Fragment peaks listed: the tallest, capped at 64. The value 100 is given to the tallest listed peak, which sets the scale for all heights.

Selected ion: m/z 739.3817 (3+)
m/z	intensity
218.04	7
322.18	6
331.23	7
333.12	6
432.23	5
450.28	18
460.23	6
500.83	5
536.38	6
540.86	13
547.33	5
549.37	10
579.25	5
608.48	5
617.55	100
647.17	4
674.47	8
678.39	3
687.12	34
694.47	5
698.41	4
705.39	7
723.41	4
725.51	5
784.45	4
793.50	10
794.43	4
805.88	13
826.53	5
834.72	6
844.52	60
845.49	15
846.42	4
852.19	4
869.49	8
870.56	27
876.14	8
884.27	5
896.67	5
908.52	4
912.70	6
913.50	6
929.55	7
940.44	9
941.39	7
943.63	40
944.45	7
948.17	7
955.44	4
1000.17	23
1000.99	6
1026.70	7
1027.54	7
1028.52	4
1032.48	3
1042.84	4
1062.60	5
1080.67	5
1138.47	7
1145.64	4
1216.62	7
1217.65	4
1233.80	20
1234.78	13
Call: GC[+57.0215]IFEYVYLARPDTVISGR
Estimated probability: 98%
Chemical formula: C100H154N26O29S | Theoretical neutral mass: 2215.1096 Da | From protein: Amidophosphoribosyltransferase (purF, U1GEA0) | Measured neutral mass: 2215.123 Da | Order not shown by the fragments: G1-C2, F4-E5, Y6-V7, P12-V15, I16-R19
Annotated peaks: 218.04 is b2+, 331.23 is b3+, 432.23 is y4+, 450.28 is y12+++ or a4+, 460.23 is b4-H2O+, 500.83 is y9++, 536.38 is y10++, 674.47 is y12++, 687.12 is b11++, 805.88 is y14++, 826.53 is y8-H2O+, 844.52 is y8+, 845.49 is y8+ isotope, 869.49 is b7+, 940.44 is b16-H2O++, 943.63 is y16++, 1000.17 is y17++, 1032.48 is b8+, 1145.64 is b9+, 1216.62 is b10+, 1217.65 is b10+ isotope

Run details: The material is from Cutibacterium granulosum DSM 20700. The sample was digested using trypsin. Acquired on Orbitrap Fusion Lumos with CID. The fragment scans are low resolution (about ±0.5 m/z).